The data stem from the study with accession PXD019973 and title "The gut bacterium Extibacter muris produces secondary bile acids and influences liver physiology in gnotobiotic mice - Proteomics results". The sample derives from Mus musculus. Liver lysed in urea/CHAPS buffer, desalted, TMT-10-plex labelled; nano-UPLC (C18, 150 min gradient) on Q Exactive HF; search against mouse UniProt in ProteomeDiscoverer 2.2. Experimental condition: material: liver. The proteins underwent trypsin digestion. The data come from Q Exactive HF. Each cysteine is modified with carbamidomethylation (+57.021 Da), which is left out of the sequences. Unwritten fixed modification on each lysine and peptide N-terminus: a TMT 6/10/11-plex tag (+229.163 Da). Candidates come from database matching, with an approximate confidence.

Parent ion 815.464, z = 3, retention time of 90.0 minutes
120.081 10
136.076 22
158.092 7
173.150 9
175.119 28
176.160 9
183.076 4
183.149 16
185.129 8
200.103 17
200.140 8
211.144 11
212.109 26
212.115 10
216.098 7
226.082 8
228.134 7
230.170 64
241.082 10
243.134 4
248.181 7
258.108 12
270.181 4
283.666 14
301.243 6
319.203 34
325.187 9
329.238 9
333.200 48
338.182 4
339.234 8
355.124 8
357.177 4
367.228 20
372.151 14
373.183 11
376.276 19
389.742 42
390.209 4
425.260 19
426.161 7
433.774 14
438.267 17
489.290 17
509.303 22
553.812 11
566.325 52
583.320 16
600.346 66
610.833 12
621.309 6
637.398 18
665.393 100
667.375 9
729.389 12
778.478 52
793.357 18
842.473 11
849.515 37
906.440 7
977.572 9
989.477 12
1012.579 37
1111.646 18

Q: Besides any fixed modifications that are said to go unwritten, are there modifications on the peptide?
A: No, none to report.

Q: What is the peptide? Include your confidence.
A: HAAGVLAQENLVGLLEPINTR
ID confidence: confident, 99%

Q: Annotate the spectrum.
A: [(665.39, "b5"), (600.35, "y5"), (230.17, "whole tag"), (566.33, "b4"), (778.48, "b6"), (333.20, "b5++"), (389.74, "b6++"), (1012.58, "y9"), (849.52, "b7"), (175.12, "y1"), (509.30, "b3"), (367.23, "b1"), (425.26, "b7++"), (637.40, "a5"), (1111.65, "y10"), (489.29, "b8++"), (200.10, "int(AQ)"), (438.27, "b2"), (183.15, "int(PI-CO)"), (583.32, "y5-NH3"), (283.67, "b4++"), (372.15, "int(QEN)"), (610.83, "b10++"), (729.39, "y6"), (258.11, "int(QE)"), (842.47, "y7"), (553.81, "b9++"), (211.14, "int(PI)"), (373.18, "y3-NH3"), (325.19, "int(PIN)"), (667.38, "b11++"), (977.57, "b8"), (200.14, "int(NL-CO)"), (339.23, "a1"), (185.13, "int(LA)"), (228.13, "int(NL)"), (158.09, "y1-NH3"), (216.10, "int(NT)"), (243.13, "int(LE)"), (270.18, "int(GVL)"), (357.18, "int(ENL)"), (390.21, "y3")]

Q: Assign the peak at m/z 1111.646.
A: The signal at m/z 1111.646 is annotated y10: the last 10 residues (VGLLEPINTR), charge 1+.

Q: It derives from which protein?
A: Putative hydroxypyruvate isomerase (Hyi, Q8R1F5), residues 135 to 155.